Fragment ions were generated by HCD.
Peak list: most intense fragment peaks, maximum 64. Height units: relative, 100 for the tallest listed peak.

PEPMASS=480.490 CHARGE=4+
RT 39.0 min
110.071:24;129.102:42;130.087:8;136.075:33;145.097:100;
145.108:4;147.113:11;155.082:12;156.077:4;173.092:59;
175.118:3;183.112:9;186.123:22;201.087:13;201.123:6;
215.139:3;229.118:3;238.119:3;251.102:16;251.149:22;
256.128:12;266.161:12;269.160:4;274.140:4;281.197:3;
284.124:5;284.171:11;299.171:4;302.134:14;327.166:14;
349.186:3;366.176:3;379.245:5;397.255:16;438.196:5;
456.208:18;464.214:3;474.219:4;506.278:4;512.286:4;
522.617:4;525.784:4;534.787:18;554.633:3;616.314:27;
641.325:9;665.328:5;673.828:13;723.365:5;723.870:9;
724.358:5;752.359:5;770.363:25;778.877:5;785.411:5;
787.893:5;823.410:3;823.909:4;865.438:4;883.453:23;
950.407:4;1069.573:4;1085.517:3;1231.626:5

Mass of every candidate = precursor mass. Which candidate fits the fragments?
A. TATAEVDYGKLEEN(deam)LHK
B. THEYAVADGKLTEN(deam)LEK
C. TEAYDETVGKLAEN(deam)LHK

TATAEVDYGKLEEN(deam)LHK, choice A. Ion types: b and y; matched: 18 for A, 1 for B and 6 for C.

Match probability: 0.99
Interpreted peaks: {"145.10": "a2", "173.09": "b2", "129.10": "y1-18", "136.08": "immonium Y", "616.31": "y10(2+)", "770.36": "y6", "110.07": "immonium H", "883.45": "y7", "251.15": "LH internal", "186.12": "GK internal", "534.79": "y9(2+)", "456.21": "b5-18", "397.26": "y3", "302.13": "TAE internal", "327.17": "b4-18", "673.83": "y11(2+)", "201.09": "AE internal", "155.08": "b2-18", "256.13": "b3-18", "266.16": "y2-18", "147.11": "y1", "284.17": "y2", "641.33": "y5", "130.09": "y1-17", "201.12": "EV-28 internal", "787.89": "y13(2+)", "379.25": "y3-18", "665.33": "y11-17(2+)", "778.88": "y13-18(2+)", "284.12": "TAE-18 internal", "1231.63": "y10", "723.37": "y12(2+)", "752.36": "y6-18", "506.28": "y8(2+)", "525.78": "y9-18(2+)", "274.14": "b3", "823.91": "y14(2+) M+1", "474.22": "b5", "512.29": "y4", "865.44": "y7-18", "229.12": "EV internal", "349.19": "YGK internal", "464.21": "DYGK internal", "366.18": "N(deam)LH internal", "823.41": "y14(2+)"}